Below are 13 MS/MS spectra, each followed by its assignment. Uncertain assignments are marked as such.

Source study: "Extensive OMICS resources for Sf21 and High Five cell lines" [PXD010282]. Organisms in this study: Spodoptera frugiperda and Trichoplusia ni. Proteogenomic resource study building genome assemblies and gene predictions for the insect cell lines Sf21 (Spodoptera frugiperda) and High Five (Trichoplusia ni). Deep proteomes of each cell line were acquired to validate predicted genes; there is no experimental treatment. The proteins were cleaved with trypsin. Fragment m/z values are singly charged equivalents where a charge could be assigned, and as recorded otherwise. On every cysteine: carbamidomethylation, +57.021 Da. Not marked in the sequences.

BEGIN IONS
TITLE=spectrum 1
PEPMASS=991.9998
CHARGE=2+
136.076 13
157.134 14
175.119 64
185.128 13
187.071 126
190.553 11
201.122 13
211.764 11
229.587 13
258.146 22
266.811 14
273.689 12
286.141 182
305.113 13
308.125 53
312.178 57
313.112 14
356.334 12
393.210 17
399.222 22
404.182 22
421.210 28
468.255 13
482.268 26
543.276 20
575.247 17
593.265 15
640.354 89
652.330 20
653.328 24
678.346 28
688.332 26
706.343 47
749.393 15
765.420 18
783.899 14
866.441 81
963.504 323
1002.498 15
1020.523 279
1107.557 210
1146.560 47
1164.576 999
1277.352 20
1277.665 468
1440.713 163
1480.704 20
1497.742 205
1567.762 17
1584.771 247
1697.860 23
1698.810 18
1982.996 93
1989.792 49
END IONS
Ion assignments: y(1)+ 175.12, y(2)+ 312.18, y(6)+ 640.35, y(8)+ 866.44, y(9)+ 963.50, y(10)+ 1020.52, y(11)+ 1107.56, y(12)+ 1164.58, y(13)+ 1277.67, y(14)+ 1440.71, y(15)+ 1497.74, y(16)+ 1584.77, y(17)+ 1697.86, b(2)+ 187.07, b(3)+ 286.14, b(4)+ 399.22, b(6)+ 543.28, b(7)+ 706.34, y(12)-H2O+ 1146.56, y(15)-NH3+ 1480.70, y(16)-NH3+ 1567.76, b(7)-H2O+ 688.33, b(11)-H2O+ 1002.50, a(3)+ 258.15, a(7)+ 678.35, p+ 1983.00, internal-LS 201.12, internal-SGY 308.13, internal-LSGY 421.21, imm(Y) 136.08
Potential peptides: {"GEVLSGYIGSGPPEGTGIHR": 0.99}

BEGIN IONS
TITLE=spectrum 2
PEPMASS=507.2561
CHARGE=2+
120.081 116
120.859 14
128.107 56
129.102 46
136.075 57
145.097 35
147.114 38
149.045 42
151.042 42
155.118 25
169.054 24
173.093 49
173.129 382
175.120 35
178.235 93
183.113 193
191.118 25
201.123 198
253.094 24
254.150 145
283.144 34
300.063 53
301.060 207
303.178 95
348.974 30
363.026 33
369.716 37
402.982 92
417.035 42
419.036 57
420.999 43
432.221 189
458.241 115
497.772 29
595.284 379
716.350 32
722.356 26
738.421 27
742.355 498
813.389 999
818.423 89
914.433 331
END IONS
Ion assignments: y(1)+ 175.12, y(3)+ 303.18, y(4)+ 432.22, y(5)+ 595.28, y(6)+ 742.36, y(7)+ 813.39, y(8)+ 914.43, b(2)+ 201.12, b(2)-H2O+ 183.11, b(3)-H2O+ 254.15, a(2)+ 173.13, internal-TA-CO 145.10, internal-TA 173.09, imm(F) 120.08, imm(Y) 136.08
Potential peptides: {"VTAFYEAGR": 0.99}

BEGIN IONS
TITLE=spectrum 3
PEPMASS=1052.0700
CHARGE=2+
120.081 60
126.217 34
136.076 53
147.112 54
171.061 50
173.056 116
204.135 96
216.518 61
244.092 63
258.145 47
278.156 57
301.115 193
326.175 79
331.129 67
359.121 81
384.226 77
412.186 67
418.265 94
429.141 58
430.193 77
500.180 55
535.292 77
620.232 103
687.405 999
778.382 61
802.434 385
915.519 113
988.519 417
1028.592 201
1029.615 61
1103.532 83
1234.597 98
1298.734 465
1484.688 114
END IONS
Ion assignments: y(1)+ 147.11, y(2)+ 204.14, y(4)+ 418.27, y(7)+ 687.41, y(8)+ 802.43, y(9)+ 915.52, y(10)+ 1028.59, y(13)+ 1298.73, internal-DG 173.06, internal-TGV 258.15, internal-GNVL 384.23, imm(Y) 136.08
Potential peptides: {"LYDGTGVVGNVLIDPTATIGK": 0.90}

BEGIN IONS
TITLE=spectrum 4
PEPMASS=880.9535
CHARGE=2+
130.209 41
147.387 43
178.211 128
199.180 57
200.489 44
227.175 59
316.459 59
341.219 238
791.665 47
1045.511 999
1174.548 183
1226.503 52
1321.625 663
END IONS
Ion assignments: y(9)+ 1045.51, y(10)+ 1174.55, y(11)+ 1321.63, b(2)+ 227.18, b(3)+ 341.22, a(2)+ 199.18
Potential peptides: {"LLNVFEPCTLQVGDR": 0.90}

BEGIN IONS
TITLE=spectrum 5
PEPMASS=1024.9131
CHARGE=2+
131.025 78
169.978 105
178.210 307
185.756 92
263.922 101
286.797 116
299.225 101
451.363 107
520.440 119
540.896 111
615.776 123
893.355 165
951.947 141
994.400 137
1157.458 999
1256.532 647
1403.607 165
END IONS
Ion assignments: y(8)+ 893.36, y(9)+ 994.40, y(10)+ 1157.46, y(11)+ 1256.53, y(12)+ 1403.61
Potential peptides: {"DQCNQFVYTGCSGNENR": 0.90}

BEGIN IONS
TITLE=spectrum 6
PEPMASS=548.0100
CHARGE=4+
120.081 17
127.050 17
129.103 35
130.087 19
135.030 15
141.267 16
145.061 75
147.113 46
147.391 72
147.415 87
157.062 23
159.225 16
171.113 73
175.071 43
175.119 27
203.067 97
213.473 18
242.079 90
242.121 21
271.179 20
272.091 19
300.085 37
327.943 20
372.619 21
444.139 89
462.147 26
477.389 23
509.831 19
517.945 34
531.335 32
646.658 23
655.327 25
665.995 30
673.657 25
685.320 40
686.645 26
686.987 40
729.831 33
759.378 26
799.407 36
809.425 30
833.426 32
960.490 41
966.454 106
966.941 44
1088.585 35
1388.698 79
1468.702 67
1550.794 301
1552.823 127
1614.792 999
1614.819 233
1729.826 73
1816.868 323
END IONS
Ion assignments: y(1)+ 147.11, y(8)+ 960.49, y(9)+ 1088.59, y(11)+ 1388.70, y(12)++ 759.38, y(13)+ 1614.79, y(14)+ 1729.83, y(15)+ 1816.87, y(16)++ 966.45, b(2)+ 171.11, y(1)-H2O+ 129.10, y(1)-NH3+ 130.09, y(13)-CH4SO+ 1550.79, internal-GS-H2O 127.05, internal-GS 145.06, internal-SD-CO 175.07, internal-SD 203.07, internal-PENWK 655.33
Potential peptides: {"IGSDSDPENWKETHTM[Oxidation]VVK": 0.99}

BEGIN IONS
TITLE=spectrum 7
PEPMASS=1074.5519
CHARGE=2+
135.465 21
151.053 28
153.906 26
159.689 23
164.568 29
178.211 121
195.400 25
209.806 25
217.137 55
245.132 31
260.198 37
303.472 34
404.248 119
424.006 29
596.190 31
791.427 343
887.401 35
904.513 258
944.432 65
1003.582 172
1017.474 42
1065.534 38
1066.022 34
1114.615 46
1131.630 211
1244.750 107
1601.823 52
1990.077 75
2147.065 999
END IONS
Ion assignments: y(2)+ 260.20, y(4)+ 404.25, y(8)+ 791.43, y(9)+ 904.51, y(10)+ 1003.58, y(11)+ 1131.63, y(15)+ 1601.82, b(2)+ 245.13, b(9)+ 1017.47, y(11)-NH3+ 1114.62, a(2)+ 217.14, p-H2O++ 1065.53, p-NH3++ 1066.02
Potential peptides: {"MLSSQNDQLQVISNSVGSLK": 0.90}

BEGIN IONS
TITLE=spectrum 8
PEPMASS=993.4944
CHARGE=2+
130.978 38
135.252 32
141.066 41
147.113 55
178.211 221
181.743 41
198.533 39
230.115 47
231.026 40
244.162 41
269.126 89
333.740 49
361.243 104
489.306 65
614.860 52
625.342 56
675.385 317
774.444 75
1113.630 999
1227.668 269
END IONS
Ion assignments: y(1)+ 147.11, y(3)+ 361.24, y(4)+ 489.31, y(5)+ 675.39, y(6)+ 774.44, y(9)+ 1113.63, y(10)+ 1227.67, b(2)-H2O+ 141.07, b(3)-H2O+ 269.13, internal-TQ 230.12
Potential peptides: {"GTQEDDLNPLEVWQTIK": 0.90}

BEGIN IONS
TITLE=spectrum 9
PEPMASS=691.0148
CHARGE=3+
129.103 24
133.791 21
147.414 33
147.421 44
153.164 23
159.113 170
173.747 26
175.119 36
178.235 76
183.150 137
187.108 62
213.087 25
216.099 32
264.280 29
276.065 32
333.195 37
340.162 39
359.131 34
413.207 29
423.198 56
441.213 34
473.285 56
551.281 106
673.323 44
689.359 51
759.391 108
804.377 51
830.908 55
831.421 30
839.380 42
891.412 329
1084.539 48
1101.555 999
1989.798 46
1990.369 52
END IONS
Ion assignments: y(1)+ 175.12, y(4)+ 473.29, y(6)+ 689.36, y(8)+ 891.41, y(10)+ 1101.56, y(10)++ 551.28, b(2)+ 187.11, a(2)+ 159.11, internal-NT 216.10, internal-PQN 340.16, internal-PISD 413.21, internal-TPQN 441.21
Potential peptides: {"SVETPQNTIPISDTDQAVR": 0.90}

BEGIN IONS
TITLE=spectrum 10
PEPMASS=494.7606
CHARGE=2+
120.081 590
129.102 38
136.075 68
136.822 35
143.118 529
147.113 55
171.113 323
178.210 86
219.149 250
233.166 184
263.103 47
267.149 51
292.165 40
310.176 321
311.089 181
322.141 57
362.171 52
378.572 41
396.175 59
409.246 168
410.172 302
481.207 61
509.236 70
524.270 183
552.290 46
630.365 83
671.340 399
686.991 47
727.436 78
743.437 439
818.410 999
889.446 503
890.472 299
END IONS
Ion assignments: y(1)+ 147.11, y(2)+ 310.18, y(3)+ 409.25, y(4)+ 524.27, y(5)+ 671.34, y(6)+ 818.41, y(7)+ 889.45, b(2)+ 171.11, y(1)-H2O+ 129.10, y(2)-H2O+ 292.17, a(2)+ 143.12, internal-FD 263.10, internal-FDV 362.17, internal-FFD 410.17, internal-AFFD 481.21, internal-FFDV 509.24, imm(F) 120.08, imm(Y) 136.08
Potential peptides: {"VAFFDVYK": 0.99}

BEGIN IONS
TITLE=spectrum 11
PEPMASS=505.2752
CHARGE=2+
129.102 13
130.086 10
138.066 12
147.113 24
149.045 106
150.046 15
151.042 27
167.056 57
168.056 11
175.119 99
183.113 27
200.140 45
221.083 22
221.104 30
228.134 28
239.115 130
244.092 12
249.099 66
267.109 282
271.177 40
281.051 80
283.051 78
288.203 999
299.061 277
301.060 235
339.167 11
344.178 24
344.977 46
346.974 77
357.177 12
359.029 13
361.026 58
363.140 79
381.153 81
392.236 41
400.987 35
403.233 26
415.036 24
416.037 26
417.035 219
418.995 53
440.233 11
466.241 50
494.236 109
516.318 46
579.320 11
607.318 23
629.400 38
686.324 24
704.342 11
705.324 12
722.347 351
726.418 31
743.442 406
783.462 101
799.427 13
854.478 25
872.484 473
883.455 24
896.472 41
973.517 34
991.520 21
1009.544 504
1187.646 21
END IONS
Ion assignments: y(1)+ 175.12, y(2)+ 288.20, y(3)+ 403.23, y(4)+ 516.32, y(5)+ 629.40, y(6)+ 743.44, y(7)+ 872.48, b(2)+ 267.11, b(3)+ 381.15, b(4)+ 494.24, b(5)+ 607.32, b(6)+ 722.35, y(2)-NH3+ 271.18, y(6)-NH3+ 726.42, y(7)-H2O+ 854.48, b(2)-H2O+ 249.10, b(3)-H2O+ 363.14, b(6)-H2O+ 704.34, b(6)-NH3+ 705.32, a(2)+ 239.12, a(4)+ 466.24, p+ 1009.54, internal-NI-CO 200.14, internal-NI 228.13, internal-EN 244.09, internal-ENI-H2O 339.17, internal-ENI 357.18
Potential peptides: {"HENIIDIR": 0.99}

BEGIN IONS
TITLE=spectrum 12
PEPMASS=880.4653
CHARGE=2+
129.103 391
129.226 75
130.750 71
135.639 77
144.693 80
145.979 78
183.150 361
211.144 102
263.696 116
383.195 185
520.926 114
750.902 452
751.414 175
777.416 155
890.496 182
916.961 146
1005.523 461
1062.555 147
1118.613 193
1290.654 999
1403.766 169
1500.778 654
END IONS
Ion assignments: y(7)+ 777.42, y(8)+ 890.50, y(9)+ 1005.52, y(10)+ 1118.61, y(12)+ 1290.65, y(14)+ 1500.78, y(14)++ 750.90, internal-PI-CO 183.15, internal-PI 211.14, internal-PIGD 383.20
Potential peptides: {"KMPIGDIDLSSVISER": 0.90}

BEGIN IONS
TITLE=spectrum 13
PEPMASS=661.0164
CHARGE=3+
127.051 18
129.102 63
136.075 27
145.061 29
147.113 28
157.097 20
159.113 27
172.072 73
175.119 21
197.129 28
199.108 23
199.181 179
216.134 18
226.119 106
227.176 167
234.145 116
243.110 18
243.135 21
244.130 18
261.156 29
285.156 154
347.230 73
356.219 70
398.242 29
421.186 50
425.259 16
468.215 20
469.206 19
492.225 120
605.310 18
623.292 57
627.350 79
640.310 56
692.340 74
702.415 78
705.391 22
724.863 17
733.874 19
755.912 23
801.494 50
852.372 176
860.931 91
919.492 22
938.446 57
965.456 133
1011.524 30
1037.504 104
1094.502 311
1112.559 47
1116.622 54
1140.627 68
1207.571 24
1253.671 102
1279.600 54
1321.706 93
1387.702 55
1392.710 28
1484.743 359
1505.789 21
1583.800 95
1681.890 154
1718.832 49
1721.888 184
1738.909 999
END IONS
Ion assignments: y(1)+ 175.12, y(3)+ 425.26, y(8)+ 1011.52, y(9)+ 1112.56, y(12)+ 1387.70, y(13)+ 1484.74, y(14)+ 1583.80, b(2)+ 172.07, b(3)+ 285.16, b(4)+ 398.24, y(13)-H2O++ 733.87
Potential peptides: {"NGLLVPSSTTDTELQHIR": 0.50, "NGLIVPSSTTDTELQHIR": 0.50}
The sequence fits with Ile and with Leu.